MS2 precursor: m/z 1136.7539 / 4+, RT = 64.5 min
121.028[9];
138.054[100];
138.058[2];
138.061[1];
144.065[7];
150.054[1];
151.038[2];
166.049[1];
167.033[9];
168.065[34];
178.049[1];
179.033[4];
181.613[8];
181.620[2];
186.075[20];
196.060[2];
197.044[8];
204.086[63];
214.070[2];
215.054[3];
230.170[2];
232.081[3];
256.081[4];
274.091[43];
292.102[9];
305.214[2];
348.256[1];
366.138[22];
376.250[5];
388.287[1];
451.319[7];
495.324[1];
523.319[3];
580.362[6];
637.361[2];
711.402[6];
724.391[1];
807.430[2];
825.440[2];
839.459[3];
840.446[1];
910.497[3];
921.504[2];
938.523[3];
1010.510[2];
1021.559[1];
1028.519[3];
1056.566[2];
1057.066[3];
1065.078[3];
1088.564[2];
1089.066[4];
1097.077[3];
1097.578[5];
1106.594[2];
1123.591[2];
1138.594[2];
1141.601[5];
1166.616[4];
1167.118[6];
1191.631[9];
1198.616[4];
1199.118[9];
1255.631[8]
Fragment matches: y1 = 451.319, y2 = 580.362, y3 = 711.402, y4 = 839.459, y5 = 910.497, y8 = 1255.631, b1 = 376.250, b2 = 523.319, b3 = 637.361, b4 = 724.391, b5 = 825.440, b6 = 938.523, y8-CH4SO = 1191.631, b5-H2O = 807.430, b6-NH3 = 921.504, a1 = 348.256, a2 = 495.324, oxonium HexNAc fragment = 138.054, oxonium HexNAc fragment = 144.065, oxonium HexNAc-2H2O = 168.065, oxonium HexNAc-H2O = 186.075, oxonium HexNAc = 204.086, oxonium HexHexNAc = 366.138, Y0²⁺ = 1097.077, Y1²⁺ = 1198.616, tag ion = 305.214, Y0²⁺ 13C = 1097.578, Y1²⁺ 13C = 1199.118
Top candidate: (+304.21)-AFNSTLPTM(+15.99)AQMEK(+304.21), glycosylated (about 2351 Da of glycan, composition uncertain)
Est. probability: 0.90

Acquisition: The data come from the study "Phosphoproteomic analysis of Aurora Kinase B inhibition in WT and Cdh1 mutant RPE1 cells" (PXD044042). The sample originates from Homo sapiens. Conditions of this sample: strain: RPE1; material: cells; tmt mix: wild type and Cdh1 mutant, barasertib and untreated. Enzyme used for proteolysis: trypsin. The mass spectrometer used was Orbitrap Eclipse, with HCD as the fragmentation method.